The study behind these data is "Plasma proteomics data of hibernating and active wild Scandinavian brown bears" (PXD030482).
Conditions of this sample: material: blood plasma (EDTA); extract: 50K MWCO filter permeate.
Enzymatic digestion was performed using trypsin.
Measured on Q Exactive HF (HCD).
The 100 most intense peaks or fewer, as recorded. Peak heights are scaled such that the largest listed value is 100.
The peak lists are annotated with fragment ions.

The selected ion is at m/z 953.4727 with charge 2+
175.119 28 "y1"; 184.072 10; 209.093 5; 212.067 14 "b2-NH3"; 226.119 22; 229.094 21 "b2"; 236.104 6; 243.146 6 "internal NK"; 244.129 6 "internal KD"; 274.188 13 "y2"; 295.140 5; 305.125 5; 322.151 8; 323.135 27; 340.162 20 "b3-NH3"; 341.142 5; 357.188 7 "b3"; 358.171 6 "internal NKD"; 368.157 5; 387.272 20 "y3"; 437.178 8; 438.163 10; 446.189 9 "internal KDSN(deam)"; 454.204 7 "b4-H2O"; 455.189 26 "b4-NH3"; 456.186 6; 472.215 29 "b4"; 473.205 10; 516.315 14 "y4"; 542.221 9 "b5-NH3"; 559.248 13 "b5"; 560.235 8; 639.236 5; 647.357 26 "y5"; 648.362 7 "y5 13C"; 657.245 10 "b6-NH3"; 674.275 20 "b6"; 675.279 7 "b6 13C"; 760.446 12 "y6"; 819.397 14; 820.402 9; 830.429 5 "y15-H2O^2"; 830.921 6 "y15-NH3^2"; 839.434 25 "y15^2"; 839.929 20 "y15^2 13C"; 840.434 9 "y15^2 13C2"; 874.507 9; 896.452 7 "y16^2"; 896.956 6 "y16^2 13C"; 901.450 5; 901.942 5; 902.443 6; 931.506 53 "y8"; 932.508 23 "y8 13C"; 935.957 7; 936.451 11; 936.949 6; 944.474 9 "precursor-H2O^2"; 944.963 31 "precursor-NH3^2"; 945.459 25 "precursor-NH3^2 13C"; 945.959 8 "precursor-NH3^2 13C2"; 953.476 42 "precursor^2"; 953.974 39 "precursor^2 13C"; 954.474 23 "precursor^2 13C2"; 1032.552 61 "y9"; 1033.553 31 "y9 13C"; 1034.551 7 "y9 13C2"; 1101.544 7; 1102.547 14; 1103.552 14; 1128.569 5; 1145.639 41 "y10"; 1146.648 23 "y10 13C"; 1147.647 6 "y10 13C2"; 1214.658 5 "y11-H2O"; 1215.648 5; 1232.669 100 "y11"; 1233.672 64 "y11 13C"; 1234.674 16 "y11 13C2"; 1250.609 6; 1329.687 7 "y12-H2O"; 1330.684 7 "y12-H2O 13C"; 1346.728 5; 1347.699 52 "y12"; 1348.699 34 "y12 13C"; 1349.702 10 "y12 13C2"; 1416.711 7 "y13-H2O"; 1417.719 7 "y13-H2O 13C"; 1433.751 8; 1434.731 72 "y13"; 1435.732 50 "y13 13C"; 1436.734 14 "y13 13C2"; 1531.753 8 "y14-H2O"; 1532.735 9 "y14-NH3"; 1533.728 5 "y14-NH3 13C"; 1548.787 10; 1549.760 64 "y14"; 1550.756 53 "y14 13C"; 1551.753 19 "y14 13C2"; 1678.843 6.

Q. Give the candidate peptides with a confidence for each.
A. NNKDSN(deam)SLTGNIMEIVR 99%

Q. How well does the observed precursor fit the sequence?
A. Theoretical m/z = 953.4704, thus error = +2.4 ppm.

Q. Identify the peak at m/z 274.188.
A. The signal at m/z 274.188 is annotated y2: the last 2 residues (VR), charge 1+.

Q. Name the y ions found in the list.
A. y1, y2, y3, y4, y5, y6, y8, y9, y10, y11, y12, y13, y14, y15 and y16.